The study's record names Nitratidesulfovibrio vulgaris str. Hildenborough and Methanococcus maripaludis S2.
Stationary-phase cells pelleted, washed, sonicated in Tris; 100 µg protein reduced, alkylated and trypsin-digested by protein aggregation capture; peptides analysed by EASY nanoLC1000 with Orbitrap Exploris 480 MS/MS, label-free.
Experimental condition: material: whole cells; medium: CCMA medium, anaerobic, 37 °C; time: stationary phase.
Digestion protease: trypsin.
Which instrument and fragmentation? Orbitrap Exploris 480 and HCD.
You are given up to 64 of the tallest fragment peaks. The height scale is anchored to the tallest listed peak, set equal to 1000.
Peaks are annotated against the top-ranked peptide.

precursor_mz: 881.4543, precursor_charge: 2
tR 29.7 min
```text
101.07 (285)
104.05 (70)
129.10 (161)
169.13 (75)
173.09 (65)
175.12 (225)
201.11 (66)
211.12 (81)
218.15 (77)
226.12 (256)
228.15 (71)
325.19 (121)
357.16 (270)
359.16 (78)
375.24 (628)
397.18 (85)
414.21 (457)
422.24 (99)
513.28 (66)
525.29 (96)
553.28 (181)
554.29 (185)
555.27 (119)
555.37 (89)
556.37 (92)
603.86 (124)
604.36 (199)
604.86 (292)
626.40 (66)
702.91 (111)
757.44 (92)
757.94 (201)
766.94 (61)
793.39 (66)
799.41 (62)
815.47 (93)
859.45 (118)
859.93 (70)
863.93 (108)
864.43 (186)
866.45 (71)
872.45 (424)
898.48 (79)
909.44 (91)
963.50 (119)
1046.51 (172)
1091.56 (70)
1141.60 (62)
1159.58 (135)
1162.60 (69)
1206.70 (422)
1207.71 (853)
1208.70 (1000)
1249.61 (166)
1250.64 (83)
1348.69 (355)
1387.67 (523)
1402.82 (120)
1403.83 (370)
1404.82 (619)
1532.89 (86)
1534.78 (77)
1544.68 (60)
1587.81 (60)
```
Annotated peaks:
175.12	y(1) +R
375.24	y(3) +SL
793.39	y(7)
864.43	y(8) +A
963.50	y(9) +V
1091.56	y(10) +Q
1162.60	y(11) +A
1249.61	y(12) +S
1348.69	y(13) +V
1534.78	y(15) +AD
228.15	b(2) +AR
414.21	b(4) +AD
513.28	b(5) +V
799.41	b(8) +SAQ
898.48	b(9) +V
1141.60	b(12) +ATA
1387.67	b(14) +MD
1587.81	b(16) +SL
211.12	b(2)-NH3
397.18	b(4)-NH3
872.45	precursor-H2O++
101.07	imm Q
104.05	imm M
Putative peptide: ARADVSAQVATAMDSLR [0.99]
PTMs: none
Molecular formula: C71H124N24O26S
Theoretical neutral mass: 1760.8839 Da
Measured neutral mass: 1760.894 Da
Order not shown by the fragments: A1-R2, A3-D4, T11-A12, M13-D14, S15-L16
Apparently also in the isolation window: MPQPVPANANLAPLVAR (2+), giving b(3) 357.16, b(5) 553.28, y(5) 555.37, y(6) 626.40, y(12) 1206.70, y(14) 1402.82